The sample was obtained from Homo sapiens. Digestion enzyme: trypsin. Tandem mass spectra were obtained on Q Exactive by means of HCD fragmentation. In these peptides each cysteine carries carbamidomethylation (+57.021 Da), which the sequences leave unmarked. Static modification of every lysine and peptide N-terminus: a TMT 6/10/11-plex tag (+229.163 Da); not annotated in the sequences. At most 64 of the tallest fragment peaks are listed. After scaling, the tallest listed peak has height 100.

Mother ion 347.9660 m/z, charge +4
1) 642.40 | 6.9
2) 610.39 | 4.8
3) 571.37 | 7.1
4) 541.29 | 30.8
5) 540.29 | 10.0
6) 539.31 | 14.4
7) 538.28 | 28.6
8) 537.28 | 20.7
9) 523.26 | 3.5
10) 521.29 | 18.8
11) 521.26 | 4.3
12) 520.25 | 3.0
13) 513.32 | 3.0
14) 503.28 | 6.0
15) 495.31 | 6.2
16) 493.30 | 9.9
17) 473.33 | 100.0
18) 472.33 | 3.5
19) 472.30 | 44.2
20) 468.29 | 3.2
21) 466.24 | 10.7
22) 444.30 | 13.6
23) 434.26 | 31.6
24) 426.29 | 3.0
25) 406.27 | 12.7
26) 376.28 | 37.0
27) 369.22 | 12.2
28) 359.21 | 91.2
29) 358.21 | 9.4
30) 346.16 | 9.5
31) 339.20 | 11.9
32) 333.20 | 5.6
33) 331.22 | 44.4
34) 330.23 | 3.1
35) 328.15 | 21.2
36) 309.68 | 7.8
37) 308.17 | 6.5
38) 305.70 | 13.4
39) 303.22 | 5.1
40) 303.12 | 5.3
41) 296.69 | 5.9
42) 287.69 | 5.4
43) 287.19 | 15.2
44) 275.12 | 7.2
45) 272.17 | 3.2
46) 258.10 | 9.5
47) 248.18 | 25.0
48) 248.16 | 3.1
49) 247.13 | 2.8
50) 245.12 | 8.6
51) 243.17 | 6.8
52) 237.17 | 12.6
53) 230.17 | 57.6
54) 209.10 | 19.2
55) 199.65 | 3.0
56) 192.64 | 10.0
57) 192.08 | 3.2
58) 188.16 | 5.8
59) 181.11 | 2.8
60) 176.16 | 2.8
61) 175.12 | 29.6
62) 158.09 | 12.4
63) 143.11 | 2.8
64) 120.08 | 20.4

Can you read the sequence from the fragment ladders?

The 4+ precursor ion, m/z 347.9660, has neutral mass 1387.835 Da.

The y-ion series, read from the C-terminus, with a start of 19.018 (water plus a proton):
y1 376.28: +357.26 = K(+229.16)
y2 473.33: +97.05 = P
y3 610.39: +137.06 = H
How far from the last y ion to MH+? 778.45 = a stretch that the mass alone does not identify

b series, reading in from the N-terminus, initial value a proton (1.007):
b1 359.21: +358.20 = E with the terminal +229.16
b2 472.30: +113.09 = L/I
b3 571.37: +99.07 = V
b4 642.40: +71.03 = A

The complement of y 610.39 lies 137.06 from b 642.40: H

The assignment is ELVAHHPK, and calculation gives its mass as 1387.834 Da. The ladders do not distinguish L from I.

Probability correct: 0.99
Annotated peaks:
- whole tag, 230.17
- y2^2, 237.17
- y3^2, 305.70
- int VAH, 308.17
- a1, 331.22
- int AHH, 346.16
- b1, 359.21
- y1, 376.28
- a2, 444.30
- b2, 472.30
- y2, 473.33
- b3, 571.37
- y3, 610.39
- b4, 642.40